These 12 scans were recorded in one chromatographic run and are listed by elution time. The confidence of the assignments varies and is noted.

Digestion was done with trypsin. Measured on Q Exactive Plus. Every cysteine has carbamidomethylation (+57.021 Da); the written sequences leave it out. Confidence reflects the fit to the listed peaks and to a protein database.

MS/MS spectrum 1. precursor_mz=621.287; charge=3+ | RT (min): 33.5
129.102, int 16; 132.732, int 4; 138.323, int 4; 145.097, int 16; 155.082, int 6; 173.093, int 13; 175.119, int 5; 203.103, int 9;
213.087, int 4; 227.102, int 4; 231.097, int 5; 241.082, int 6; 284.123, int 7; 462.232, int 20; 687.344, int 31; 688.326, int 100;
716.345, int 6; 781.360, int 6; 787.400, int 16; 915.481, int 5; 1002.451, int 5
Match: ATEEDGSEQKVPEATN(+0.98)R
Estimated confidence: 0.85
Lower-ranked matches: none
Fragment ions: a2 at 145.097, b2-H2O at 155.082, b2 at 173.093, y1 at 175.119, int TE-CO at 203.103, int TE-H2O at 213.087, int PE at 227.102, int TE at 231.097, b3-H2O at 284.123, y4 at 462.232, y6 at 688.326, y13 2+ at 716.345, y7 at 787.400, y8 at 915.481

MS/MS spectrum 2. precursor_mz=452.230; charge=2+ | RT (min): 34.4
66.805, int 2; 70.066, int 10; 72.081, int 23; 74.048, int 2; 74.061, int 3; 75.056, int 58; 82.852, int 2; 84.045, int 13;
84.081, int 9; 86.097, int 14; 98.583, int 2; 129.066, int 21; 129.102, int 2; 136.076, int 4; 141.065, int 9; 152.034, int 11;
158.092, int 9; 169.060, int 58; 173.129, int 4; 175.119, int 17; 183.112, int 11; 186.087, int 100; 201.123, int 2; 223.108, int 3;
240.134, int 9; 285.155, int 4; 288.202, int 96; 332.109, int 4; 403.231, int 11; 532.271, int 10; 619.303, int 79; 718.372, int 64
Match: GQVSEDLR
Estimated confidence: 0.99
Lower-ranked matches: none
Fragment ions: imm. V at 72.081, imm. E-H2O at 84.045, imm. L/I at 86.097, a2 at 158.092, b2-NH3 at 169.060, y1 at 175.119, b2 at 186.087, b3 at 285.155, y2 at 288.202, int SED at 332.109, y3 at 403.231, y4 at 532.271, y5 at 619.303, y6 at 718.372

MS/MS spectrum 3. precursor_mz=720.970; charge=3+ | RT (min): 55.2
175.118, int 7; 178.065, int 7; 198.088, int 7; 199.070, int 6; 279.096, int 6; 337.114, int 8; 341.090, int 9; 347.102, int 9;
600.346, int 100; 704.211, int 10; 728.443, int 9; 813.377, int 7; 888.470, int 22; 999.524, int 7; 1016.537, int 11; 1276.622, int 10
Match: QSCCADYMEQCKPQVTR
Estimated confidence: 0.90
Lower-ranked matches: none
Fragment ions: y1 at 175.118, b2-H2O at 198.088, b2-NH3 at 199.070, int DY at 279.096, int CAD at 347.102, y5 at 600.346, b6-H2O at 704.211, y6 at 728.443, y13 2+ at 813.377, y7 at 888.470, y8-NH3 at 999.524, y8 at 1016.537, y10 at 1276.622

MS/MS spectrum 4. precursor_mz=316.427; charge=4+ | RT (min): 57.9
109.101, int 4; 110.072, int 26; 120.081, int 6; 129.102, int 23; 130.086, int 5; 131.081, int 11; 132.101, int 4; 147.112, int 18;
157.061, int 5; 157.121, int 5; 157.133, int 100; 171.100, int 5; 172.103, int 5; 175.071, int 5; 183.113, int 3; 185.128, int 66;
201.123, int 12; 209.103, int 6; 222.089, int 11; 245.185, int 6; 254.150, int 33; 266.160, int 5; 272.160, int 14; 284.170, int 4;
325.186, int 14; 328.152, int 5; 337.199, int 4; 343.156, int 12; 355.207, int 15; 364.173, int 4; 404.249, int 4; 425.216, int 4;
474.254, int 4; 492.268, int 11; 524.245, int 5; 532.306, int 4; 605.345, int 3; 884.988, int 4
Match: ALSALSDLHAHK
Estimated confidence: 0.99
Lower-ranked matches: none
Fragment ions: imm. H at 110.072, y1-H2O at 129.102, y1-NH3 at 130.086, y1 at 147.112, a2 at 157.133, int LS-H2O at 183.113, b2 at 185.128, int LS at 201.123, int HA at 209.103, b3-H2O at 254.150, y2-H2O at 266.160, b3 at 272.160, y2 at 284.170, b4-H2O at 325.186, y3-H2O at 337.199, y3 at 355.207, y4-H2O at 474.254, y4 at 492.268, y5 at 605.345

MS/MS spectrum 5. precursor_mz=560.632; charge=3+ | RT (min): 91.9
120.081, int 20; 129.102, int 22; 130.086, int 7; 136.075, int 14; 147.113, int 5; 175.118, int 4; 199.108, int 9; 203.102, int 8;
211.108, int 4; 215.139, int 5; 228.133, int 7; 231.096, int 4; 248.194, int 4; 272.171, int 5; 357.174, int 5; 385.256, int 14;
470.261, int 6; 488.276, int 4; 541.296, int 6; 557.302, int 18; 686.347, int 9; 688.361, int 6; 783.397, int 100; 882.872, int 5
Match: VQELANQLPEGDIPR as its M+1 isotope
Estimated confidence: 0.99
Lower-ranked matches: none
Fragment ions: y1 at 175.118, b2-NH3 at 211.108, b2 at 228.133, y2 at 272.171, b3 at 357.174, y3 at 385.256, b4 at 470.261, b5 at 541.296, y5 at 557.302, y6 at 686.347, b7 at 783.397

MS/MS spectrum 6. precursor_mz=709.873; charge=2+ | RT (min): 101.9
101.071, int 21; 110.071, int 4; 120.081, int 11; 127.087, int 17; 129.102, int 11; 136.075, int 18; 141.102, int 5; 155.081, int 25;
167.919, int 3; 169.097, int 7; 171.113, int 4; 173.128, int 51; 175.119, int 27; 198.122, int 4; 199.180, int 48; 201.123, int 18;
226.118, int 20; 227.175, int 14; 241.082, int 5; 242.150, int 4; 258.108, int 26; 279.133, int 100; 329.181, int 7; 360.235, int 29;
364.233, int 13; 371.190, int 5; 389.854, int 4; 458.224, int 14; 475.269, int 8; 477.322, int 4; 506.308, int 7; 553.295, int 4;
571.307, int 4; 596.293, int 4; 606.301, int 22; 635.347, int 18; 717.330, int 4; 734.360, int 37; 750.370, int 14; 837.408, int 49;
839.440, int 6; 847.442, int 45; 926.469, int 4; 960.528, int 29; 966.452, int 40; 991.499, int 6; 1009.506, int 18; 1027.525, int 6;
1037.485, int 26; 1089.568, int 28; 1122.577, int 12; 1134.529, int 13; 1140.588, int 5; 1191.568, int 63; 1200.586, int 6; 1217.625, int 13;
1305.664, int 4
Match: SLQELLQMDGKR as its M+1 isotope
Estimated confidence: 0.90
Lower-ranked matches: none
Fragment ions: imm. Q at 101.071, a2 at 173.128, y1 at 175.119, b2 at 201.123, b3 at 329.181, y3 at 360.235, int LQE at 371.190, b4 at 458.224, b5-H2O at 553.295, b5 at 571.307, y5 at 606.301, y6-NH3 at 717.330, y6 at 734.360, y7 at 847.442, b8-NH3 at 926.469, y8 at 960.528, y9 at 1089.568, y10 at 1217.625

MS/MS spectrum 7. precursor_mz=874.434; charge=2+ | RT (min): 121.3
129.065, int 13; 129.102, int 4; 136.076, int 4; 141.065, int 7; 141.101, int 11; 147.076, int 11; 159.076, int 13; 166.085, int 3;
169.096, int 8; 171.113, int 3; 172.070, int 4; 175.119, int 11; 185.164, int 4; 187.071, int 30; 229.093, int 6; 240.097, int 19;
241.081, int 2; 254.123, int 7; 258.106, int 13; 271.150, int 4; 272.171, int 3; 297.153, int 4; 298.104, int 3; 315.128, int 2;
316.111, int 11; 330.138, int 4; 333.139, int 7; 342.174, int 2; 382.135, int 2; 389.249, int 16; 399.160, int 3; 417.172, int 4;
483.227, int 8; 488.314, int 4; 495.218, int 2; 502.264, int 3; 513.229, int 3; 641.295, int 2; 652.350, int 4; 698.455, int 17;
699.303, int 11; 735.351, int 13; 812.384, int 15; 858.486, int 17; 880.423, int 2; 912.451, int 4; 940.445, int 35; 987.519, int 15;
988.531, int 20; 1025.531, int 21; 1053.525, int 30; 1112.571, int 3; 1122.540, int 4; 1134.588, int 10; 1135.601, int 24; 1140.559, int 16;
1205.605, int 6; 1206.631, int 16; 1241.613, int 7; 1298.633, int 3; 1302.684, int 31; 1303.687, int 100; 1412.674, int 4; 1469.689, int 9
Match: GEEQPAFECPLVTLR as its M+2 isotope
Estimated confidence: 0.99
Lower-ranked matches: none
Fragment ions: a2 at 159.076, y1 at 175.119, b2 at 187.071, int QPA at 297.153, b3-H2O at 298.104, b3 at 316.111, y3 at 389.249, y4 at 488.314, y6 at 698.455, y7 at 858.486, y8 at 987.519, y9 at 1134.588, y9 13C at 1135.601, y11 at 1302.684, y11 13C at 1303.687

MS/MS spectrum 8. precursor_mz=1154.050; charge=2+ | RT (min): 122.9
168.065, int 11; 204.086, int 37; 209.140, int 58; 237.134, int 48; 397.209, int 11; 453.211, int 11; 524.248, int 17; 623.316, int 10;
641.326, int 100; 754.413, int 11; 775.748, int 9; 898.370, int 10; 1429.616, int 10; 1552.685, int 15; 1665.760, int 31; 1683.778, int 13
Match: HVSEAVCDEQHLFLPFSYK as its M+1 isotope
Estimated confidence: 0.90
Lower-ranked matches: none
Fragment ions: a2 at 209.140, b2 at 237.134, y3 at 397.209, b4 at 453.211, b5 at 524.248, b6 at 623.316, y5 at 641.326, y6 at 754.413, b8 at 898.370, b13 at 1552.685, b14 at 1665.760, y13 at 1683.778

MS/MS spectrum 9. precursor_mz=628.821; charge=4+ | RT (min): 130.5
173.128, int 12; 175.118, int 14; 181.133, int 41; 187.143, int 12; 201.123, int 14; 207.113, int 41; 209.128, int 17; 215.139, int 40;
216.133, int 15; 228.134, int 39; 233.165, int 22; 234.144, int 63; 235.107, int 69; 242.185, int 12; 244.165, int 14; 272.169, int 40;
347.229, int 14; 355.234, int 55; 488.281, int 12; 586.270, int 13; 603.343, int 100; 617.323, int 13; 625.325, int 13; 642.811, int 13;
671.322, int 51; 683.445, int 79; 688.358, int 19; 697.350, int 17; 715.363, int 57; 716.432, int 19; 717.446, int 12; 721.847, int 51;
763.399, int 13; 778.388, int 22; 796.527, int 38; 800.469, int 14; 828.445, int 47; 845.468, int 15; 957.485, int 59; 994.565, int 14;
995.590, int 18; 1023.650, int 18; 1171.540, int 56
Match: IKEEGTGIELTGIGSCEIANALSK, carrying a sodium ion in place of a proton (+21.982 Da) at an undetermined site
Estimated confidence: 0.90
Lower-ranked matches: none
Fragment ions: int LT-CO at 187.143, y4-NH3 2+ at 201.123, int LT at 215.139, y2-H2O at 216.133, int GIG at 228.134, y2 at 234.144, b2 at 242.185, y3 at 347.229, y11 2+ at 586.270, y6 at 603.343, y12 2+ at 642.811, y13 2+ at 671.322, b7-H2O at 697.350, b7 at 715.363, y7 at 716.432, y14 2+ at 721.847, y15 2+ at 778.388, b8 at 828.445, b9 at 957.485, y11 at 1171.540

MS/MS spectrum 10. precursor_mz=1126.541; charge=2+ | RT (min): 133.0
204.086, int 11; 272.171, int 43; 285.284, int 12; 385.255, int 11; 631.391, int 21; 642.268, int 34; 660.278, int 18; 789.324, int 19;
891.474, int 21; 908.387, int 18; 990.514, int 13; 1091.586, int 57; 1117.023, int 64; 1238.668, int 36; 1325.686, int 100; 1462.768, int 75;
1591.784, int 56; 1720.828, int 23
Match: ESGEKEEHSFTVMEFVLPR as its M+1 isotope
Estimated confidence: 0.99
Lower-ranked matches: none
Fragment ions: y2 at 272.171, y3 at 385.255, y5 at 631.391, b6-H2O at 642.268, b6 at 660.278, b7 at 789.324, y7 at 891.474, y9 at 1091.586, precursor-H2O 2+ at 1117.023, y10 at 1238.668, y11 at 1325.686, y13 at 1591.784, y14 at 1720.828

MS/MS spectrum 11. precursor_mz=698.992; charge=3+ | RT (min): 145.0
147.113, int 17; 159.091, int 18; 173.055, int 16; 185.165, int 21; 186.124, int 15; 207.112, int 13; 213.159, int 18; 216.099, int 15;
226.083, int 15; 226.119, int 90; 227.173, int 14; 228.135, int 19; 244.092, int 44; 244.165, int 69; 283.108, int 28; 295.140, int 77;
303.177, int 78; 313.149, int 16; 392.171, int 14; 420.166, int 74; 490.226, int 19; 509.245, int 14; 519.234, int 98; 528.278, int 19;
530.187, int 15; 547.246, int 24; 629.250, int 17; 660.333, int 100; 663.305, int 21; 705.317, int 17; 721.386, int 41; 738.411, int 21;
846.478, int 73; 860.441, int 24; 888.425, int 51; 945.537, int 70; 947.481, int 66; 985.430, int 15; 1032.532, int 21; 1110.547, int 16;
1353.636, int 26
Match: not identified

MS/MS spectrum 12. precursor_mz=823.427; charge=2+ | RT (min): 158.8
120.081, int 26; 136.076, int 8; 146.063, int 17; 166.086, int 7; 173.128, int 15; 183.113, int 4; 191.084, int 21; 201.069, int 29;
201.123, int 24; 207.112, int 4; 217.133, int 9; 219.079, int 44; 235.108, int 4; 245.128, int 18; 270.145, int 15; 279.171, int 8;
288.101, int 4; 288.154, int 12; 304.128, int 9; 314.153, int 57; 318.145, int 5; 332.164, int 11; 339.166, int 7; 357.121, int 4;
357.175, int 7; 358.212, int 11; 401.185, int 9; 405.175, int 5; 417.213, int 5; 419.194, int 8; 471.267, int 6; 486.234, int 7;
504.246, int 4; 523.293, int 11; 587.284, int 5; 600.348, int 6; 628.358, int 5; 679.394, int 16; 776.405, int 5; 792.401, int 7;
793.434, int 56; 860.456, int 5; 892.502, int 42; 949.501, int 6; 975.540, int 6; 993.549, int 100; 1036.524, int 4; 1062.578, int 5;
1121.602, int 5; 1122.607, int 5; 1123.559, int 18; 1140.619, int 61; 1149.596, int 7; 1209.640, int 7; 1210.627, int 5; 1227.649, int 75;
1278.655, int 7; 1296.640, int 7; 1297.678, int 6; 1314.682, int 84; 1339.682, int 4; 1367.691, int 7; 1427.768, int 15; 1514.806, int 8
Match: MSLSSFTVNRPFLF
Estimated confidence: 0.99
Lower-ranked matches: none
Fragment ions: imm. F at 120.081, y1 at 166.086, int SL-CO at 173.128, int SL-H2O at 183.113, a2 at 191.084, b2-H2O at 201.069, int SL at 201.123, int SF-CO at 207.112, int PF-CO at 217.133, b2 at 219.079, int SF at 235.108, int PF at 245.128, int SLS-H2O at 270.145, y2 at 279.171, int SLS at 288.154, b3-H2O at 314.153, b3 at 332.164, int PFL at 358.212, b4-H2O at 401.185, b4 at 419.194, int TVNR at 471.267, y4 at 523.293, y5 at 679.394, y6-NH3 at 776.405, y6 at 793.434, y7 at 892.502, y8-H2O at 975.540, y8 at 993.549, y9-H2O at 1122.607, b10 at 1123.559, y9 at 1140.619, y10-H2O at 1209.640, y10-NH3 at 1210.627, y10 at 1227.649, y11 at 1314.682, a12 at 1339.682, b12 at 1367.691, y12 at 1427.768, y13 at 1514.806